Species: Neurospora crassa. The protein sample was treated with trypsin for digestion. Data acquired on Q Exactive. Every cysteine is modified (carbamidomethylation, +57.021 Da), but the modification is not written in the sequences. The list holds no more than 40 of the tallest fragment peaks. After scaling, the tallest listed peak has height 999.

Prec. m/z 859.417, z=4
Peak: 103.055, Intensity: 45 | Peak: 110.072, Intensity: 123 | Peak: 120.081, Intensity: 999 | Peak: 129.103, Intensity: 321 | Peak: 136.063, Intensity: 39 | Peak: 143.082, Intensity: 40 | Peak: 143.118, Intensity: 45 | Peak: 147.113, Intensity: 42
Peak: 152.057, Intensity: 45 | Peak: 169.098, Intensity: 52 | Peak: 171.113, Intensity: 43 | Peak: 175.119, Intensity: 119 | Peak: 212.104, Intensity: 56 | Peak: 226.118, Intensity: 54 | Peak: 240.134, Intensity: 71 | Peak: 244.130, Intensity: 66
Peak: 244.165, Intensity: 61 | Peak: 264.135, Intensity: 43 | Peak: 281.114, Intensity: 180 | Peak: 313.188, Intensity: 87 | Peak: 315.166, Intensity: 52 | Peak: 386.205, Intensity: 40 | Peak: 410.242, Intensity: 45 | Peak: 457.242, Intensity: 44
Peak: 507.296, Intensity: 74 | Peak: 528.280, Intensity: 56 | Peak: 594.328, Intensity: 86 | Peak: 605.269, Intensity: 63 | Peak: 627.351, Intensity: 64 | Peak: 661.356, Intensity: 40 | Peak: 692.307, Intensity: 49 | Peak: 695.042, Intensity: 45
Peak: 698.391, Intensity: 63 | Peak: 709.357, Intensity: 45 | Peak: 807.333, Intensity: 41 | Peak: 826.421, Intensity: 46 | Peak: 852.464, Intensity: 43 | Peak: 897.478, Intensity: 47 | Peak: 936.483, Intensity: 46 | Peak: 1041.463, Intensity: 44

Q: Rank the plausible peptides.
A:
1. KDAAAAVAAAGFLNEHNVHQNSALNLDSPPS(+79.97)PK (prob. 99%)

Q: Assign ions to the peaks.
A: 110.07: imm. H, 120.08: imm. F, 129.10: y1-H2O, 143.08: internal AA, 143.12: internal AV-CO, 147.11: y1, 171.11: internal AV, 226.12: b2-H2O, 244.13: b2, 244.17: y2, 313.19: y3-H3PO4, 315.17: b3, 386.21: b4, 410.24: y4-H3PO4, 457.24: b5, 507.30: y5-H3PO4, 528.28: b6, 594.33: y6-H3PO4, 605.27: y5, 627.35: b7, 692.31: y6, 698.39: b8, 709.36: y7-H3PO4, 807.33: y7, 826.42: b17^2, 897.48: b11, 936.48: y9-H3PO4

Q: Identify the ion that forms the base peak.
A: Peak at m/z 120.081, assigned imm. F: the immonium ion of phenylalanine.

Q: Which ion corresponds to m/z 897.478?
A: It is b11 at m/z 897.478: the first 11 residues (KDAAAAVAAAG), charge 1+.

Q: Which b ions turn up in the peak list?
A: b2, b3, b4, b5, b6, b7, b8, b11 and b17.

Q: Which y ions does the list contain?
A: y1, y2, y5, y6 and y7.